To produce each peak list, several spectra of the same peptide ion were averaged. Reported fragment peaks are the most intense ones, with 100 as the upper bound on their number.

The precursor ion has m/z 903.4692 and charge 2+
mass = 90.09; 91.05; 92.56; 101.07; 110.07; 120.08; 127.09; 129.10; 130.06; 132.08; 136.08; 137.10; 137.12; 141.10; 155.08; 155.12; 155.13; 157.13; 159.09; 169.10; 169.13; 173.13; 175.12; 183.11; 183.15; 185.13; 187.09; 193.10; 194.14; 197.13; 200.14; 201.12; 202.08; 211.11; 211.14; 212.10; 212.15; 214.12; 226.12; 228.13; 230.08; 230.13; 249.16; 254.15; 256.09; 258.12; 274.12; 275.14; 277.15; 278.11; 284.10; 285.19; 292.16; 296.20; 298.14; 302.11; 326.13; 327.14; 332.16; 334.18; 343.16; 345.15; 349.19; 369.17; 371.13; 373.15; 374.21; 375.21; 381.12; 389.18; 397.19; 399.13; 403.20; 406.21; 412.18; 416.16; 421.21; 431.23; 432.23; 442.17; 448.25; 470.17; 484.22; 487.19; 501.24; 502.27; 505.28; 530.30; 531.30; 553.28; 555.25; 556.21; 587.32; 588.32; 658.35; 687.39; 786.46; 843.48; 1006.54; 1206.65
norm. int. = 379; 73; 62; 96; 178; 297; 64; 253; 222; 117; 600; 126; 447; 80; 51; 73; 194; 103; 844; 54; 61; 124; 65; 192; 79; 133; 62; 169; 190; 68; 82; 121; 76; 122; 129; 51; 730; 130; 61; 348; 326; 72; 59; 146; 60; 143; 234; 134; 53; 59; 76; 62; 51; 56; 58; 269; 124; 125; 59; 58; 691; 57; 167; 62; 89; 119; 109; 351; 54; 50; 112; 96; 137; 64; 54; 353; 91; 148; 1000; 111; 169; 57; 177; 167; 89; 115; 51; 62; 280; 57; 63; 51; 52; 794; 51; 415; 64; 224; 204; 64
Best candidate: INDWASIYGVVGVGYGK[Label:13C(6)15N(2)] (prob. 0.99)
Theoretical neutral mass: 1804.9239 Da
Matched intensity: 64%
Bonds covered: 13 of 16
Taxon: Escherichia coli
Order not fixed by the main ion series: I1-N2, W4-A5, S6-I7
Explained peaks:
  155.13 y1
  212.15 y2
  375.21 y3
  432.23 y4
  531.30 y5
  588.32 y6
  687.39 y7
  786.46 y8
  843.48 y9
  1006.54 y10
  1206.65 y12
  228.13 b2
  343.16 b3
  137.12 y1-H2O
  194.14 y2-H2O
  211.11 b2-NH3
  326.13 b3-NH3
  200.14 a2
  173.13 internal-SI-CO
  183.11 internal-SI-H2O
  201.12 internal-SI
  202.08 internal-ND-CO
  214.12 internal-GVG
  230.08 internal-ND
  230.13 internal-WA-CO
  249.16 internal-IY-CO
  258.12 internal-WA
  274.12 internal-DW-CO
  277.15 internal-IY
  278.11 internal-GYG
  302.11 internal-DW
  327.14 internal-WAS-H2O
  334.18 internal-IYG
  345.15 internal-WAS
  373.15 internal-DWA
  416.16 internal-NDW
  421.21 internal-SIYG
  487.19 internal-NDWA
  136.08 immonium Y
  159.09 immonium W

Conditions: Biological source: Escherichia coli. Method used for fragmentation: HCD.